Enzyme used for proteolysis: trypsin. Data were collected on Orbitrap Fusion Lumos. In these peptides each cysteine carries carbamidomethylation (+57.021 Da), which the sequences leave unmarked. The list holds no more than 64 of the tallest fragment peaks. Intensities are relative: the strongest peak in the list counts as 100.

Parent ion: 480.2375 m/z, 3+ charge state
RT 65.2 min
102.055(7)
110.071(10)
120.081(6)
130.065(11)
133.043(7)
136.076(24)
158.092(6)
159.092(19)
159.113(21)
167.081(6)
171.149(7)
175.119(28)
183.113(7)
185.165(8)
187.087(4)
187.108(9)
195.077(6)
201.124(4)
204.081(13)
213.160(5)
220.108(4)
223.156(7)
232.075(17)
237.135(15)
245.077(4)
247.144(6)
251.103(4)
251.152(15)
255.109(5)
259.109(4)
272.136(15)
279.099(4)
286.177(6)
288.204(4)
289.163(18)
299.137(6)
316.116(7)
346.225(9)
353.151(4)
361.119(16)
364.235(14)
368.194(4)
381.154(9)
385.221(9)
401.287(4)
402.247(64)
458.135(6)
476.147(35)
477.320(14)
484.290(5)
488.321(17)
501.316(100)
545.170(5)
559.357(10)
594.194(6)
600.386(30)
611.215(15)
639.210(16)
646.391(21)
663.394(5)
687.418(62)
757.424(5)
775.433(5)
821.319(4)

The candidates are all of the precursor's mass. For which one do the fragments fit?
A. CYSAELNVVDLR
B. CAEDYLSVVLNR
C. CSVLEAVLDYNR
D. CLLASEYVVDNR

Final answer: B, CAEDYLSVVLNR. How many b and y ions does each candidate match? 3 for A, 10 for B, 2 for C and 2 for D.

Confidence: 99%
Assignments: 102.055 = Imm-E; 133.043 = a1; 136.076 = Imm-Y; 158.092 = y1-NH3; 159.113 = SV-CO internal; 175.119 = y1; 183.113 = LS-H2O internal; 185.165 = VL-CO internal; 187.108 = SV internal; 201.124 = LS internal; 204.081 = a2; 213.160 = VL internal; 232.075 = b2; 245.077 = ED internal; 251.103 = DY-CO internal; 272.136 = y2-NH3; 279.099 = DY internal; 286.177 = SVV internal; 289.163 = y2; 316.116 = AED internal; 361.119 = b3; 385.221 = y3-NH3; 402.247 = y3; 458.135 = b4-H2O; 476.147 = b4; 484.290 = y4-NH3; 501.316 = y4; 600.386 = y5; 611.215 = a5; 639.210 = b5; 687.418 = y6; 821.319 = b7-H2O